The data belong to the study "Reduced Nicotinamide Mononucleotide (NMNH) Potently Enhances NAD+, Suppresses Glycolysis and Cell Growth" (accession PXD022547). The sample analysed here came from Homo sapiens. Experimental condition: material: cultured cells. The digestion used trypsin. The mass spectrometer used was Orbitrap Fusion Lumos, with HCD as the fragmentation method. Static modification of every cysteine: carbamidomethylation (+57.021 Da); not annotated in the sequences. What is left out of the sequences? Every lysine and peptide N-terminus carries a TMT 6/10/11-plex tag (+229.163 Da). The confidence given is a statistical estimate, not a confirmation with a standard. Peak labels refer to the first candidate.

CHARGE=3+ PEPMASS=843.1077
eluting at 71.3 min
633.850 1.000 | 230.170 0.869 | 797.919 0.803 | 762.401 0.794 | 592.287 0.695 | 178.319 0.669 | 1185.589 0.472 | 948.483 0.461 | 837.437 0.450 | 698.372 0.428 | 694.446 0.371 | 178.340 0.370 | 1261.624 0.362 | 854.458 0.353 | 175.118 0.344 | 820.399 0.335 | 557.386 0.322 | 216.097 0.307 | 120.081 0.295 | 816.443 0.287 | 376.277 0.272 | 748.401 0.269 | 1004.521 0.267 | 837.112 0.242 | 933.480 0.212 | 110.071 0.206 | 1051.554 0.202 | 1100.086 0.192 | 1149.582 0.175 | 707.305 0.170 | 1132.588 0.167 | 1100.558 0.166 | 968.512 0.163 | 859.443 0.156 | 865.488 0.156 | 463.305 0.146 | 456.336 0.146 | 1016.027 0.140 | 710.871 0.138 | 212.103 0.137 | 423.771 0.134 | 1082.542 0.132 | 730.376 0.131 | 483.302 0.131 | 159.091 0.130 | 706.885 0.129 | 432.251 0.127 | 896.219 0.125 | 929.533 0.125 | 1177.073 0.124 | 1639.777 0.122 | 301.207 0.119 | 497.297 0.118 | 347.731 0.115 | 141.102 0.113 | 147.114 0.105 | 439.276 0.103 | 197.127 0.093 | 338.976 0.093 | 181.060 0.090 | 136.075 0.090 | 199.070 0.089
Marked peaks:
| m/z | ion |
|---|---|
| 633.850 | b8²⁺ |
| 230.170 | whole tag |
| 797.919 | b11²⁺ |
| 762.401 | b10²⁺ |
| 592.287 | y5 |
| 837.437 | prec-NH3³⁺ |
| 698.372 | b9²⁺ |
| 1261.624 | y11 |
| 854.458 | b12²⁺ |
| 175.118 | y1 |
| 820.399 | y7 |
| 120.081 | Imm-F |
| 1004.521 | y9 |
| 837.112 | prec-H2O³⁺ |
| 933.480 | y8 |
| 707.305 | y6 |
| 1132.588 | y10 |
| 968.512 | b14²⁺ |
| 423.771 | b4²⁺ |
| 432.251 | b2 |
| 301.207 | b1 |
| 497.297 | b5²⁺ |
Putative IDs:
1. AMKGFGTDEQAIIDCLGSR 0.99
Precursor mass error: +1.4 ppm
Share of listed intensity explained: 52%
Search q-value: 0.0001
Organism: Homo sapiens
Precursor neutral mass: 2526.301 Da
Order not shown by the fragments: K3-G4, G6-D8, C15-S18